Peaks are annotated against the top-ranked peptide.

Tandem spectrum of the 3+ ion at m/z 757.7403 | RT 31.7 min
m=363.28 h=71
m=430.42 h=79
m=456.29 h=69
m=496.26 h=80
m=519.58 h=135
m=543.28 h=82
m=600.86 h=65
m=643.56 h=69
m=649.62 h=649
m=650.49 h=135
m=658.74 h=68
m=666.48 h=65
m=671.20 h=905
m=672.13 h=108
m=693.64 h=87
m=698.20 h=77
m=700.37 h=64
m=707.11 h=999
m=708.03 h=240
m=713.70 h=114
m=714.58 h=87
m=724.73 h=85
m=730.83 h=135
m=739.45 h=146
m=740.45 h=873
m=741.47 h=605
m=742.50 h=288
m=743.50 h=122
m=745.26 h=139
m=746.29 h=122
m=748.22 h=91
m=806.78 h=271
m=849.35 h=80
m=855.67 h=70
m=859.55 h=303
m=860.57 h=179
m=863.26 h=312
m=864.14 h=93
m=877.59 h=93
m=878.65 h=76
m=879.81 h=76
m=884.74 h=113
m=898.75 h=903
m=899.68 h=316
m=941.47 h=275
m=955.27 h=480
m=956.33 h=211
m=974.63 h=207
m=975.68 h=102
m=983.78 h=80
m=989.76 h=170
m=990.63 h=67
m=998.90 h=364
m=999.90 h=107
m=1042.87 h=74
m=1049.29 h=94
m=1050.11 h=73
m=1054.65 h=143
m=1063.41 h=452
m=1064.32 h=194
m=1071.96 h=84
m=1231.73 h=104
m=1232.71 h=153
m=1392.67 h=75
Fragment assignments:
m/z 363.28: y3
m/z 859.55: y9
m/z 430.42: y9 2+
m/z 974.63: y10
m/z 671.20: b6
m/z 1054.65: b9
m/z 649.62: b12 2+
m/z 707.11: b13 2+
m/z 806.78: b16 2+
m/z 863.26: b17 2+
m/z 955.27: b19 2+
m/z 998.90: b20 2+
m/z 1063.41: b21 2+
m/z 700.37: y7-NH3
m/z 989.76: b20-H2O 2+
m/z 898.75: b18 2+ or b8
m/z 672.13: b6 iso1
m/z 860.57: y9 iso1
m/z 975.68: y10 iso1
Match: [Carbamidomethyl]-LSSGLRINRAGDDAAGLAISEK (prob. 0.65)
Observed mass: 2270.199 Da

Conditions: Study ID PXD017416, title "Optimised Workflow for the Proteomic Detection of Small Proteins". Biological source: Bacillus subtilis subsp. subtilis str. 168. Conditions of this sample: strain: 168 trp+; material: cells (intracellular proteins); extract: Lys-C digest; method: LTQ Orbitrap Elite, CID. Peptides were fragmented with CID. MS2 resolution: low (0.5 m/z tolerance).